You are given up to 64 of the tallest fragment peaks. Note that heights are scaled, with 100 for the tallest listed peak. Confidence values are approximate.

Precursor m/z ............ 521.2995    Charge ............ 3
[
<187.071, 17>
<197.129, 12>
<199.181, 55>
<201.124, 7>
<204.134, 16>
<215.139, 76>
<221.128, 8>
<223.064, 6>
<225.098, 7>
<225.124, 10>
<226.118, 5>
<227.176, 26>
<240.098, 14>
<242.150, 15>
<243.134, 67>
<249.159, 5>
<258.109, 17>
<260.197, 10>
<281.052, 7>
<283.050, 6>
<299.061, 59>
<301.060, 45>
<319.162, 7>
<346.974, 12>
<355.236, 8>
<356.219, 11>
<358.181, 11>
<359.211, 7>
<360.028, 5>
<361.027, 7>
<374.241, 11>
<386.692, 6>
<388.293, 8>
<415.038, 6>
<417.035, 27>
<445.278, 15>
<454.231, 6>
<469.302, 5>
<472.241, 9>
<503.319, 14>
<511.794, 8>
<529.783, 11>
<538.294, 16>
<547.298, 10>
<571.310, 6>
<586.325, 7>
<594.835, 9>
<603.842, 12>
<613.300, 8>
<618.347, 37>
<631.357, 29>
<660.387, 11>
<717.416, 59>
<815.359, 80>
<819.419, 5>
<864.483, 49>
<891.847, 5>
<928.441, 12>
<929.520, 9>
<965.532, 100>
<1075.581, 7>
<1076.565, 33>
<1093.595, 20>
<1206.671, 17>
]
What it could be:
- LEILQTFVDDKLK, 99%
Calculated mass: 1560.8763 Da; Precursor error: +0.2 ppm; Share of listed intensity explained: 57%; Bonds covered: 10 of 12; Protein: Tyrosine-protein phosphatase 3 (PTP3, P40048); Species: Saccharomyces cerevisiae; Measured neutral mass: 1560.877 Da
Assigned peaks:
m/z 199.18: internal IL-28
m/z 215.14: a2
m/z 225.12: b2-18
m/z 227.18: internal IL
m/z 242.15: internal LQ
m/z 243.13: b2
m/z 260.20: y2
m/z 355.24: internal ILQ
m/z 356.22: b3
m/z 359.21: y6^2
m/z 388.29: y3
m/z 469.30: b4
m/z 472.24: internal DDKL
m/z 503.32: y4
m/z 538.29: y9-18^2
m/z 547.30: y9^2
m/z 594.84: y10-18^2
m/z 603.84: y10^2
m/z 618.35: y5
m/z 660.39: y11^2
m/z 717.42: y6
m/z 864.48: y7
m/z 965.53: y8
m/z 1075.58: y9-18
m/z 1076.57: y9-17
m/z 1093.60: y9
m/z 1206.67: y10

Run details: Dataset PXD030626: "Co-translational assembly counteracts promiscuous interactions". Organism: Saccharomyces cerevisiae. Sample conditions: material: affinity pull-down eluate. Proteolysis: trypsin. Run on Orbitrap Fusion Lumos. These are deconvoluted peaks, so an ion of higher charge, the precursor included, can appear at its 1+ m/z.